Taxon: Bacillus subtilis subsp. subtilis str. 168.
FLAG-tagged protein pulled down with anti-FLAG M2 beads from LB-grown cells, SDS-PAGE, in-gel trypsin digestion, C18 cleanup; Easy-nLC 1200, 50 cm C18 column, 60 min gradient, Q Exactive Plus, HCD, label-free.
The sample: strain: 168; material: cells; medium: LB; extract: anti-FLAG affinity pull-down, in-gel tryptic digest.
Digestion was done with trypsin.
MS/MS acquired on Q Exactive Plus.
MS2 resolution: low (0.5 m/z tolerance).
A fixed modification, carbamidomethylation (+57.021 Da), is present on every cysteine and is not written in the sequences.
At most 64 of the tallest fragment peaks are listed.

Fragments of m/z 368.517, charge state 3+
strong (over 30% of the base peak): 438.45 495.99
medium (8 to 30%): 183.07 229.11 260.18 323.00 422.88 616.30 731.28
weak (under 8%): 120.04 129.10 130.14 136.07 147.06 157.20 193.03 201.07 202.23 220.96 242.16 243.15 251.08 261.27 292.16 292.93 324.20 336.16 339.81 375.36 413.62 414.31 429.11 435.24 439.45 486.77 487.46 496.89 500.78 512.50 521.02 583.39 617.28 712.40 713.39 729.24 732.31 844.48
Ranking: {"LDYEAHDIK": "99%"}
Chemical formula: C49H74N12O17 | Monoisotopic mass: 1102.5295 Da | Explained intensity: 70% | Bond coverage: 7 of 8 | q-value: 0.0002 | From protein: Putative ribosomal RNA large subunit methyltransferase YwbD (ywbD, P39587) | Species: Bacillus subtilis | Order not shown by the fragments: H6-D7
Peak labels:
129.10	y1-H2O
147.06	y1
201.07	a2
229.11	b2
242.16	y2-H2O
260.18	y2
292.16	y5++
422.88	b7++
438.45	y7++
486.77	y8-H2O++
495.99	y8++
512.50	y4
583.39	y5
712.40	y6
713.39	y6 M+1